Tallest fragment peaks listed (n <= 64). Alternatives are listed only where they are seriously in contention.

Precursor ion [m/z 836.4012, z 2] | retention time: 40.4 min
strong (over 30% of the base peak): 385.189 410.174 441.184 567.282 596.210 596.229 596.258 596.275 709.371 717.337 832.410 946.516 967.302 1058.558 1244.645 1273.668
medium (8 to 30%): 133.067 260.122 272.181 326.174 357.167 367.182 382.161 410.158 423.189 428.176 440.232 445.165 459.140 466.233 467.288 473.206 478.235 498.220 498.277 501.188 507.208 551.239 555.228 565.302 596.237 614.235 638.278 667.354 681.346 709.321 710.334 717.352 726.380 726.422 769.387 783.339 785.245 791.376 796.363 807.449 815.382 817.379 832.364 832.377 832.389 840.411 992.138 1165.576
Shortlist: {"DNPTWIIDPIDGTTN": "probable"}
Precursor mass error: +5.4 ppm
From protein: Inositol monophosphatase 1 (IMPA1, P29218)
Position in protein: 83-97
Taxon: Homo sapiens
Stretches of unproven order: D1-T4, P9-I10, D11-N15
Marked peaks: 410.174 is b4-H2O, 717.337 is y7, 385.189 is int. PTW, 1058.558 is y10, 1244.645 is y11, 832.364 is y8, 614.235 is b5, 507.208 is y5, 726.380 is int. PTWIID, 709.321 is b6-H2O, 840.411 is b7, 1165.576 is b10, 326.174 is int. IDP, 596.237 is b5-H2O, 428.176 is b4, 260.122 is int. GTT, 710.334 is b6-NH3

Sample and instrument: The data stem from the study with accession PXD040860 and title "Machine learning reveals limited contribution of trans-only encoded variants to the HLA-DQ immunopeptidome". Source organism: Homo sapiens. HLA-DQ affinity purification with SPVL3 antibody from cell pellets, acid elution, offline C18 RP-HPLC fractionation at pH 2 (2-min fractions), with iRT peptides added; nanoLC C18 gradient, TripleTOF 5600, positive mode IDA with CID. Digestion protocol: none (no protease). Instrument of acquisition: TripleTOF 5600.